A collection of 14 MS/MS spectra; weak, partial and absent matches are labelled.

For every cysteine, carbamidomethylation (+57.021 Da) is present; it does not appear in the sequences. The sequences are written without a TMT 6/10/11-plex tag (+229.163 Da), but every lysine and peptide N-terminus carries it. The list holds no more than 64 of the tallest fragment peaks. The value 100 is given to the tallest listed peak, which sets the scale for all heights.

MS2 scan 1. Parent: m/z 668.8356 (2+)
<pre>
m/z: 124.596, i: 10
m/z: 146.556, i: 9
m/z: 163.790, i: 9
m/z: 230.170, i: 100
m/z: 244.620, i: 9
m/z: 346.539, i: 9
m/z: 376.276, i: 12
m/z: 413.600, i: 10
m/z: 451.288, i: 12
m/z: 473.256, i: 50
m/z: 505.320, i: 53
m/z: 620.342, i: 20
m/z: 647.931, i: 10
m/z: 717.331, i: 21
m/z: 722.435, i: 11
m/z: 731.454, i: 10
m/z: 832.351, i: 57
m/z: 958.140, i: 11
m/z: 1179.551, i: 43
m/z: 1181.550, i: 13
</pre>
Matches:
- GADEDDEK | 0.98
Error: +0.5 ppm
Matched intensity: 65%
Observed mass: 1335.657 Da
What each peak is:
tag ion: 230.170
y1: 376.276
b3: 473.256
y2: 505.320
y3: 620.342
b5: 717.331
b6: 832.351

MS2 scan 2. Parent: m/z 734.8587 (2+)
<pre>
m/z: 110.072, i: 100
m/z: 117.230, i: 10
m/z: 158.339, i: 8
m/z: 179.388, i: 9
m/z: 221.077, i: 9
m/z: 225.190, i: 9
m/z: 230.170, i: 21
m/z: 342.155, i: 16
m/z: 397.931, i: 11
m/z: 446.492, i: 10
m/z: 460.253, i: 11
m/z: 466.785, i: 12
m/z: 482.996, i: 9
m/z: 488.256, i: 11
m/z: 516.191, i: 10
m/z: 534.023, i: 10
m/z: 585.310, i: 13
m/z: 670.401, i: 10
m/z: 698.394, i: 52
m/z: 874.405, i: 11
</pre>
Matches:
- EEPIPCTAHW | 0.60
Observed mass: 1467.703 Da
What each peak is:
immonium H: 110.072
tag ion: 230.170
y2: 342.155
a2: 460.253
b2: 488.256
b3: 585.310
a4: 670.401
b4: 698.394

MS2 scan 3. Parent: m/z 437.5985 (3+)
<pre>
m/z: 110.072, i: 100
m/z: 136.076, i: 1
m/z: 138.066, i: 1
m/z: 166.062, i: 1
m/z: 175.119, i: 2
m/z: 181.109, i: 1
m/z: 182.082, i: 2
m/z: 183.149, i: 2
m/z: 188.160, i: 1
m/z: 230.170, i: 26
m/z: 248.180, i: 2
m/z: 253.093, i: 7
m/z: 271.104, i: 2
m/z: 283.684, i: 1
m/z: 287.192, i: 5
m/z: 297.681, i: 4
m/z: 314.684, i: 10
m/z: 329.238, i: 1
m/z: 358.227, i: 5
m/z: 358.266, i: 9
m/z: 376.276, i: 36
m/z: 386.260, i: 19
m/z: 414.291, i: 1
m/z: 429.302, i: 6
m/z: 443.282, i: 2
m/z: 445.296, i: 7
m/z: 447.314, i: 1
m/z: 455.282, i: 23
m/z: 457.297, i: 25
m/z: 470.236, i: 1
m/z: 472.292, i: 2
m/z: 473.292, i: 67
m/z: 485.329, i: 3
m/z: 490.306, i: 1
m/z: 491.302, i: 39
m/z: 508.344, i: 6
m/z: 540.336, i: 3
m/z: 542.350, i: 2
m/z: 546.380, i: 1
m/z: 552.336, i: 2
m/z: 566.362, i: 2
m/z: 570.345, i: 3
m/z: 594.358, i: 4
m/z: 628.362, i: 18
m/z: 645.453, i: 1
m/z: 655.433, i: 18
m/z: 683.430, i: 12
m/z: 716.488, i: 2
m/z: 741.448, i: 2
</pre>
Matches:
- GVSPIHDK | 0.99
Error: -1.8 ppm
Matched intensity: 82%
Observed mass: 1309.774 Da
What each peak is:
immonium H: 110.072
tag ion: 230.170
int(HD): 253.093
b1: 287.192
y3²⁺: 314.684
a2: 358.266
y1: 376.276
b2: 386.260
a3: 445.296
b3-H2O: 455.282
b3: 473.292
y2: 491.302
a4: 542.350
b4-H2O: 552.336
b4: 570.345
y3: 628.362
a5: 655.433
b5: 683.430
y4: 741.448

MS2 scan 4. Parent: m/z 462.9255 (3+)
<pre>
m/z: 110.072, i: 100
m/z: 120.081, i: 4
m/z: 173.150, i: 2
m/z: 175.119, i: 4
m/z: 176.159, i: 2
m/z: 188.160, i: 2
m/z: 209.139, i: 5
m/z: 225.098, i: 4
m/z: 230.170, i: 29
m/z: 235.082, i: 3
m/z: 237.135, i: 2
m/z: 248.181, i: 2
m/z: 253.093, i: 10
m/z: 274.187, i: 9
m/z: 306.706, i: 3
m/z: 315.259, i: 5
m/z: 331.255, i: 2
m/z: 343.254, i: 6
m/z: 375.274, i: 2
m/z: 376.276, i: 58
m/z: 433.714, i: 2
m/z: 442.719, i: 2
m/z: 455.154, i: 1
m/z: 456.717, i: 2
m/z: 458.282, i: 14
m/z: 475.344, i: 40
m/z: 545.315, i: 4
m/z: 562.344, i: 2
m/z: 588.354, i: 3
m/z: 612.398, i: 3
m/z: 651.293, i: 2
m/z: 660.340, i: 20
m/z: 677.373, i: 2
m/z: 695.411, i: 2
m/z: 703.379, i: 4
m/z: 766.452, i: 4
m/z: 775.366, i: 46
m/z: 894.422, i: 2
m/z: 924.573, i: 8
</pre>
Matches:
- LDSDDHVK | 0.99
Error: -0.7 ppm
Matched intensity: 85%
Observed mass: 1385.755 Da
What each peak is:
immonium H: 110.072
int(HV-CO): 209.139
int(DH-CO): 225.098
tag ion: 230.170
int(HV): 237.135
int(DH): 253.093
y3²⁺: 306.706
a1: 315.259
b1: 343.254
y1: 376.276
int(SDDH): 455.154
b6²⁺: 456.717
b2: 458.282
y2: 475.344
b3: 545.315
y3: 612.398
b4: 660.340
b5: 775.366
b6-H2O: 894.422

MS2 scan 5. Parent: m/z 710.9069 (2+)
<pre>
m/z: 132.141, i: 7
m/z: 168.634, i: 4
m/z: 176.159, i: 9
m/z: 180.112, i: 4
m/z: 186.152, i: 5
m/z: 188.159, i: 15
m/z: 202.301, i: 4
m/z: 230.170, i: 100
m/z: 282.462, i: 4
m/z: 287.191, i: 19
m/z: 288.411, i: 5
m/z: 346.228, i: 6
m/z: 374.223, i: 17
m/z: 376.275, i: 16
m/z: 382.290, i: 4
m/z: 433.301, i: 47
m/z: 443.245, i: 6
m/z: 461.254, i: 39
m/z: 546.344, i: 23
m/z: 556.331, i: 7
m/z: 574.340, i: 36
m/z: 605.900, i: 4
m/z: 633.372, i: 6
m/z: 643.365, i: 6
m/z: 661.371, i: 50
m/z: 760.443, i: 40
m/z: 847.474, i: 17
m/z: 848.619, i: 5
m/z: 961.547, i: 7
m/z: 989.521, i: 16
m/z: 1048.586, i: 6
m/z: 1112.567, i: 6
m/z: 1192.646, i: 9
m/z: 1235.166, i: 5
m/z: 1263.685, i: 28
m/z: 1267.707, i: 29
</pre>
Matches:
- GSSLSPTEGK | 0.99
Error: +1.2 ppm
Matched intensity: 71%
Observed mass: 1419.799 Da
What each peak is:
tag ion: 230.170
b1: 287.191
a2: 346.228
b2: 374.223
y1: 376.275
y2: 433.301
b3-H2O: 443.245
b3: 461.254
a4: 546.344
b4-H2O: 556.331
b4: 574.340
a5: 633.372
b5-H2O: 643.365
b5: 661.371
y5: 760.443
y6: 847.474

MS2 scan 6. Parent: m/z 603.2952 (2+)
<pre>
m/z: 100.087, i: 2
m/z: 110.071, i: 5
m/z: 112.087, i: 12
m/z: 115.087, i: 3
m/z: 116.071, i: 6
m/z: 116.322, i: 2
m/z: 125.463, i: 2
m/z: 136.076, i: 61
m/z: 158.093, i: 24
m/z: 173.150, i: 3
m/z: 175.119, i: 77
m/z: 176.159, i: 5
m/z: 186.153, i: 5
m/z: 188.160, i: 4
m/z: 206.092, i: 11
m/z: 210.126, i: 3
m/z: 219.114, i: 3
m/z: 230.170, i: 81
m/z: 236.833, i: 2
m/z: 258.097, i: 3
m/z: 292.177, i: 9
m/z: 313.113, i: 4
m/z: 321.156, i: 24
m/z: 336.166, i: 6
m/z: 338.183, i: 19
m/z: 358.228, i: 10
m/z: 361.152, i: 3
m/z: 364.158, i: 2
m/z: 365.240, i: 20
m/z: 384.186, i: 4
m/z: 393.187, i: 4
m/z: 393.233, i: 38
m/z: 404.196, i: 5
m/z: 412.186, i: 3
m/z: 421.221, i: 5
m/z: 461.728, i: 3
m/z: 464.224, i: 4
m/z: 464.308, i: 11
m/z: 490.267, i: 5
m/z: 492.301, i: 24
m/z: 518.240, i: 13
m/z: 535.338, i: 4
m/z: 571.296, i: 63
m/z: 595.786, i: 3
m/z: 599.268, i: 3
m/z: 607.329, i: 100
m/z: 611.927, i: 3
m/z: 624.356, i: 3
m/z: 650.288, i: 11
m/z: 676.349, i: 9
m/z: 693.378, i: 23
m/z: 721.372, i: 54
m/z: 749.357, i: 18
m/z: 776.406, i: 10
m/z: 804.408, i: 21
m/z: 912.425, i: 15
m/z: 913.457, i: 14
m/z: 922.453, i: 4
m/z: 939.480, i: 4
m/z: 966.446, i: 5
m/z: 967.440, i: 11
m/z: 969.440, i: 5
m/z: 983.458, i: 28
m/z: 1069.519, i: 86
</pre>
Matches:
- YVDNM(+15.99)YR | 0.99
Error: +0.7 ppm
Matched intensity: 67%
Observed mass: 1204.576 Da
What each peak is:
immonium R-NH3: 112.087
immonium Y: 136.076
y1-NH3: 158.093
y1: 175.119
tag ion: 230.170
y2-NH3: 321.156
y2: 338.183
a1: 365.240
b1: 393.233
y3-CH4SO: 421.221
a2: 464.308
b2: 492.301
parent-CH4SO²⁺: 571.296
b3: 607.329
y5-CH4SO: 650.288
a4: 693.378
b4: 721.372
y6-CH4SO: 749.357
b5-CH4SO: 804.408

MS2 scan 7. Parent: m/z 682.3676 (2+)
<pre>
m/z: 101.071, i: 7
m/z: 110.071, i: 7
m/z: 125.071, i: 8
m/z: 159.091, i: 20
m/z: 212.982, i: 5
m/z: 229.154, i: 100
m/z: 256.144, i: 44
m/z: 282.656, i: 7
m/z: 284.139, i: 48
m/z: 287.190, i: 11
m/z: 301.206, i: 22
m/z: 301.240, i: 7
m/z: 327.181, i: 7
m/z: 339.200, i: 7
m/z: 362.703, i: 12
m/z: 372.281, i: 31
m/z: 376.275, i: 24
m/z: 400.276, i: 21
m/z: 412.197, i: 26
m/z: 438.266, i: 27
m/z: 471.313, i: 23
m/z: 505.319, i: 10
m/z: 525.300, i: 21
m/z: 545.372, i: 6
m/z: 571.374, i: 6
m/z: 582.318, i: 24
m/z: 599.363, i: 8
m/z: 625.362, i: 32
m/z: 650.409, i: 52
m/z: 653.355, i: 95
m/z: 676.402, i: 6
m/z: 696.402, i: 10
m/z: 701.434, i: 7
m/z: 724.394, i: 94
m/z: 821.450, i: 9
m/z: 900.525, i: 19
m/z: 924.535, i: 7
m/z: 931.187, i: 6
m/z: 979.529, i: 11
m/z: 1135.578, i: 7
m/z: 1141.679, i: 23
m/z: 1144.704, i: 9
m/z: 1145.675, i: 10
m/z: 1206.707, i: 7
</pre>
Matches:
- AHSGAAPWQPL | 0.99
Error: -3.0 ppm
Matched intensity: 66%
Observed mass: 1362.721 Da
What each peak is:
immonium Q: 101.071
immonium H: 110.071
immonium W: 159.091
y2: 229.154
int(PW-CO): 256.144
int(PW): 284.139
b1: 301.206
b5²⁺: 327.181
y3-H2O: 339.200
b6²⁺: 362.703
int(PWQ): 412.197
b2: 438.266
b3: 525.300
b4: 582.318
a5: 625.362
b5: 653.355
a6: 696.402
b6: 724.394
b7: 821.450
b9: 1135.578

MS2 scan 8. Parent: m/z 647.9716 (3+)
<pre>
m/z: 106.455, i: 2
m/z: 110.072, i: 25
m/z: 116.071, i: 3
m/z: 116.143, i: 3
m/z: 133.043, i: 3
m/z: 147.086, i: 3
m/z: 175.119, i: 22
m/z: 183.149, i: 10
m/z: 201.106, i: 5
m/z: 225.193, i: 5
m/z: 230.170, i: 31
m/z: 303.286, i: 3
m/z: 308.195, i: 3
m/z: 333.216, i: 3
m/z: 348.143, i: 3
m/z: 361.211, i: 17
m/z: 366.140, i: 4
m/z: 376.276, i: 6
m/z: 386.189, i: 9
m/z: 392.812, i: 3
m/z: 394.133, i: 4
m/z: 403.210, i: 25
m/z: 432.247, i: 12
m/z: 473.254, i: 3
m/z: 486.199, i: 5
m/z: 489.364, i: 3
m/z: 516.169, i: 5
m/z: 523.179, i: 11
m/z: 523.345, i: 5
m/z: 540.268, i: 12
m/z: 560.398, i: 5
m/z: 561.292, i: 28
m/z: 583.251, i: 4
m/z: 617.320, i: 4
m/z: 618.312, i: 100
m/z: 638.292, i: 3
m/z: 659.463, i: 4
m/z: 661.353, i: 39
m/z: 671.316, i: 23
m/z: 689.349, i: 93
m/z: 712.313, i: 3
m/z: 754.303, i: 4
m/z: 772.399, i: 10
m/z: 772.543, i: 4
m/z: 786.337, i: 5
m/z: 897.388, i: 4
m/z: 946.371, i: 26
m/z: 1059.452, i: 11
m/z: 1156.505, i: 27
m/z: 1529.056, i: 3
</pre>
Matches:
- MAEGAPPLCDMHPMR | 0.99
Error: -0.1 ppm
Matched intensity: 81%
Observed mass: 1940.893 Da
What each peak is:
immonium H: 110.072
immonium C(cam): 133.043
y1: 175.119
tag ion: 230.170
int(PPL): 308.195
a1: 333.216
b1: 361.211
y3-NH3: 386.189
y3: 403.210
b2: 432.247
int(PLCD): 486.199
y4: 540.268
b3: 561.292
int(PPLCD): 583.251
b4: 618.312
a5: 661.353
y5: 671.316
b5: 689.349
int(PLCDMH): 754.303
y6: 786.337
y7: 946.371
y8: 1059.452
y9: 1156.505

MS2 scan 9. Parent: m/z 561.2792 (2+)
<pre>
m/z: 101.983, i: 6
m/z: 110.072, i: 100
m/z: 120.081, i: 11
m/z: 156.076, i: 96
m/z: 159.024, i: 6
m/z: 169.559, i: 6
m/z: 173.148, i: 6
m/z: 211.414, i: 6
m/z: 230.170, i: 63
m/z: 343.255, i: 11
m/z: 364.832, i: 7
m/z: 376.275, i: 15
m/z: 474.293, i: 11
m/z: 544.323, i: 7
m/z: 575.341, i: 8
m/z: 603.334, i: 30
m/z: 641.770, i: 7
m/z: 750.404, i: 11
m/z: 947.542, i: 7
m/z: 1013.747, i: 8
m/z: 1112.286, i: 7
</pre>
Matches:
- LMEFSEH | 0.98
Error: +1.1 ppm
Matched intensity: 79%
Observed mass: 1120.544 Da
What each peak is:
immonium H: 110.072
immonium F: 120.081
y1: 156.076
tag ion: 230.170
b1: 343.255
b2: 474.293
a3: 575.341
b3: 603.334
b4: 750.404

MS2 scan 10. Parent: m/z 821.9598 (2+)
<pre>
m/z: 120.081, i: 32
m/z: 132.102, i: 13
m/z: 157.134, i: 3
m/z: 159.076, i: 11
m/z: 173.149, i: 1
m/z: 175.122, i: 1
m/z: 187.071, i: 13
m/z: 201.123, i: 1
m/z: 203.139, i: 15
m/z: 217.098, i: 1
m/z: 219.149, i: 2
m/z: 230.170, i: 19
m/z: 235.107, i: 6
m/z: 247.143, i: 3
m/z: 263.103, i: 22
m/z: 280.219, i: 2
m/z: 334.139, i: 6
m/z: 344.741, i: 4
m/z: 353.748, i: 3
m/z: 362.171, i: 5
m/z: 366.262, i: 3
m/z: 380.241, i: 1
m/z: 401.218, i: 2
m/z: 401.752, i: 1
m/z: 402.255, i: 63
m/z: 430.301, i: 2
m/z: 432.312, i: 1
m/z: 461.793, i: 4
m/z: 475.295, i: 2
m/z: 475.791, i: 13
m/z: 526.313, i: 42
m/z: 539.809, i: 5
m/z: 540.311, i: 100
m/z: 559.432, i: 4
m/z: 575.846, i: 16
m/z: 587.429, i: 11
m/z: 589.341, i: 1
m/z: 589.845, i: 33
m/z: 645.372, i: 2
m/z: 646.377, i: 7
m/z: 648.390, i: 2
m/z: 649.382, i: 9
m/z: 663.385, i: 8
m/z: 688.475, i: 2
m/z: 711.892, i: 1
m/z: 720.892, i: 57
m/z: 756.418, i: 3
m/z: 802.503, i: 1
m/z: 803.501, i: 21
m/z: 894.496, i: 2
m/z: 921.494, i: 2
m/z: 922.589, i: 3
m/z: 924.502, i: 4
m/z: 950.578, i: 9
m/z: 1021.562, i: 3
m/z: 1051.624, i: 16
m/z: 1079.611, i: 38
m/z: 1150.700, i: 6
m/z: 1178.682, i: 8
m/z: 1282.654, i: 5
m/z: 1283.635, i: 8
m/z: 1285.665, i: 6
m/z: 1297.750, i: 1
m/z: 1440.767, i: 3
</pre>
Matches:
- KTDFEVFDAL | 0.99
Error: +1.9 ppm
Matched intensity: 66%
Observed mass: 1641.905 Da
What each peak is:
immonium F: 120.081
y1: 132.102
int(DA-CO): 159.076
int(DA): 187.071
y2: 203.139
int(VF-CO): 219.149
tag ion: 230.170
int(DF-CO): 235.107
int(VF): 247.143
int(DF): 263.103
int(FDA): 334.139
int(VFD): 362.171
b5²⁺: 540.311
a1: 559.432
b1: 587.429
b6²⁺: 589.845
b7²⁺: 663.385
b2: 688.475
b8-H2O²⁺: 711.892
b8²⁺: 720.892
b9²⁺: 756.418
b3: 803.501
b4: 950.578
a5: 1051.624
b5: 1079.611
b6: 1178.682
b8: 1440.767

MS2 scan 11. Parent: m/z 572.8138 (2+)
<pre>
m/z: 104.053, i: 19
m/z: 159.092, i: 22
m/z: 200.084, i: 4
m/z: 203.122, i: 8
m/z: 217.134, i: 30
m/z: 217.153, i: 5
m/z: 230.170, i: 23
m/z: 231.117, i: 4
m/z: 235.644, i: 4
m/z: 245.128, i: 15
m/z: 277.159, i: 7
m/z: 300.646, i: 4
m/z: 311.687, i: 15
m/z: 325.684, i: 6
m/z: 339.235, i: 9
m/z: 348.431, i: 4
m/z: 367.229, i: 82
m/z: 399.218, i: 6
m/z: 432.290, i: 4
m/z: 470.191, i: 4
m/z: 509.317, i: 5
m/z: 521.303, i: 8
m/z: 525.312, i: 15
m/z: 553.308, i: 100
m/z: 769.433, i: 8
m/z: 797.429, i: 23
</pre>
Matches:
- HWPFMVV | 0.95
Error: +2.5 ppm
Matched intensity: 85%
Observed mass: 1143.613 Da
What each peak is:
immonium M: 104.053
immonium W: 159.092
int(MV-CO): 203.122
int(PF-CO): 217.134
y2: 217.153
tag ion: 230.170
int(MV): 231.117
int(PF): 245.128
a1: 339.235
b1: 367.229
b4²⁺: 399.218
a2: 525.312
b2: 553.308
a4: 769.433
b4: 797.429

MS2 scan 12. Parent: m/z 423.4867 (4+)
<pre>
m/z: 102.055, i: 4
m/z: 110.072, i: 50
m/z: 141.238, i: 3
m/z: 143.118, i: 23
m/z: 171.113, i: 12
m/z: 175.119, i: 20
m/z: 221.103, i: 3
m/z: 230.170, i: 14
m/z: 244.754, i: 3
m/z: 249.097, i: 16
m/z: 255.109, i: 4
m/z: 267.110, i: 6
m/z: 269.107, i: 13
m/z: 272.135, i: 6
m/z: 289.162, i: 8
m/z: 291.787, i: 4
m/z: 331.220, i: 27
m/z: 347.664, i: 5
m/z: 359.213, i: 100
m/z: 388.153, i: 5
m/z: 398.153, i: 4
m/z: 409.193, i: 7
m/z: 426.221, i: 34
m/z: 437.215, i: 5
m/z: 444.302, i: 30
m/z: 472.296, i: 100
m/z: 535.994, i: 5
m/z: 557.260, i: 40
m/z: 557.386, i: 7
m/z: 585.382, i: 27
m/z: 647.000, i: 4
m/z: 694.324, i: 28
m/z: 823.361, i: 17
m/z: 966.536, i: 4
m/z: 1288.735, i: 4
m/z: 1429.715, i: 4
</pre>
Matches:
- EIILGLEHMHNR | 0.99
Error: -0.6 ppm
Matched intensity: 93%
Observed mass: 1689.918 Da
What each peak is:
immonium E: 102.055
immonium H: 110.072
int(LG-CO): 143.118
int(LG): 171.113
y1: 175.119
tag ion: 230.170
int(EH-H2O): 249.097
int(EH): 267.110
int(HM): 269.107
y2-NH3: 272.135
y2: 289.162
a1: 331.220
y5²⁺: 347.664
b1: 359.213
int(EHM): 398.153
y3-NH3: 409.193
y3: 426.221
int(GLEH): 437.215
a2: 444.302
b2: 472.296
y4: 557.260
a3: 557.386
b3: 585.382
y5: 694.324
y6: 823.361

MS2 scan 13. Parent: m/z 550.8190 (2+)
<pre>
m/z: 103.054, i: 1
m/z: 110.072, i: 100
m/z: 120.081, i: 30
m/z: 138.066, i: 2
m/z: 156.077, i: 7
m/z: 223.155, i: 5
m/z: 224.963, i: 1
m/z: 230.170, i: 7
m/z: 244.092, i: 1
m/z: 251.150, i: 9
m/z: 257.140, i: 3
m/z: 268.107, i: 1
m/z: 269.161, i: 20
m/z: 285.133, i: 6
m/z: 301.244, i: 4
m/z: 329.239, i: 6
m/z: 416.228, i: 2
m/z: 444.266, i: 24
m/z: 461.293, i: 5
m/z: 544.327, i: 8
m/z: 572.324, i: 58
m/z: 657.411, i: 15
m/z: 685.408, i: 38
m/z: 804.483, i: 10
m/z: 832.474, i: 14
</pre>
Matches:
- VDQLFHL | 0.95
Error: +0.5 ppm
Matched intensity: 94%
Observed mass: 1099.623 Da
What each peak is:
immonium H: 110.072
immonium F: 120.081
tag ion: 230.170
int(DQ): 244.092
y2-H2O: 251.150
int(FH-CO): 257.140
y2: 269.161
int(FH): 285.133
a1: 301.244
b1: 329.239
y3: 416.228
b2: 444.266
a3: 544.327
b3: 572.324
a4: 657.411
b4: 685.408
a5: 804.483
b5: 832.474

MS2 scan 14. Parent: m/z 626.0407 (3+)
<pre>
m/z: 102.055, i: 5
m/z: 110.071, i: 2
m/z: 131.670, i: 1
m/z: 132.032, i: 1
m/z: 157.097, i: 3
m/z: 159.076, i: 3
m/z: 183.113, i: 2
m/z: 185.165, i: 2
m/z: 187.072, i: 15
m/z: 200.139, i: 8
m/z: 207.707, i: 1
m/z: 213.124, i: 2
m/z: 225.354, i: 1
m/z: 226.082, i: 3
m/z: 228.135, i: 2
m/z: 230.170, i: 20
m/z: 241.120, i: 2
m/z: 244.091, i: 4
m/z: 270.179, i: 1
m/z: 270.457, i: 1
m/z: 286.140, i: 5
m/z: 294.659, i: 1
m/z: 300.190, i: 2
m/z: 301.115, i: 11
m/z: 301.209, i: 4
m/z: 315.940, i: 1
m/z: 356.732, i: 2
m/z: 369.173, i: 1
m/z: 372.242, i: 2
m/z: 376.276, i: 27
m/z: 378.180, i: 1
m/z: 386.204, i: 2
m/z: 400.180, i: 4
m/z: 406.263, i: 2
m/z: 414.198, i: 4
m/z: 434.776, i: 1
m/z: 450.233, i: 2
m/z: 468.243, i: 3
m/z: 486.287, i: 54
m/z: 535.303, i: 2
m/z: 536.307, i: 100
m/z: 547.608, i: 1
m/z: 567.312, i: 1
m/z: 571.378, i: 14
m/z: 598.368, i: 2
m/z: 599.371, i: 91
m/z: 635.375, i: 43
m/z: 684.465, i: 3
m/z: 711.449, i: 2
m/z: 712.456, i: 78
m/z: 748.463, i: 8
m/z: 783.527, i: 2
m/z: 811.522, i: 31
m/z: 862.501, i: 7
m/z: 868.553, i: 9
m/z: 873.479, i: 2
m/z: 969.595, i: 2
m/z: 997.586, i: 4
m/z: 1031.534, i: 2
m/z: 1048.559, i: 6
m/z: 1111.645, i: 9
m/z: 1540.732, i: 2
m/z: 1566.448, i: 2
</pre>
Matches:
- AANILVGERLACK selected as M+3 | 0.90
Matched intensity: 77%
Observed mass: 1875.100 Da (M+3 peak)
What each peak is:
immonium E: 102.055
int(VG): 157.097
int(GE-CO): 159.076
int(GE): 187.072
int(NI-CO): 200.139
int(NI): 228.135
tag ion: 230.170
int(LVG): 270.179
int(VGE): 286.140
b1: 301.209
b2: 372.242
y1: 376.276
b3: 486.287
y2: 536.307
a4: 571.378
b4: 599.371
a5: 684.465
b5: 712.456
a6: 783.527
b6: 811.522
b7: 868.553
a8: 969.595
b8: 997.586

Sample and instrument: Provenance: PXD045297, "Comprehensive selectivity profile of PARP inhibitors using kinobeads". Taxonomy: Homo sapiens. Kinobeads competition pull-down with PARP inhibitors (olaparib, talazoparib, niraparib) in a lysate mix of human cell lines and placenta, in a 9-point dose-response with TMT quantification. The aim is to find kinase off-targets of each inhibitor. Peptides were produced with trypsin as the protease.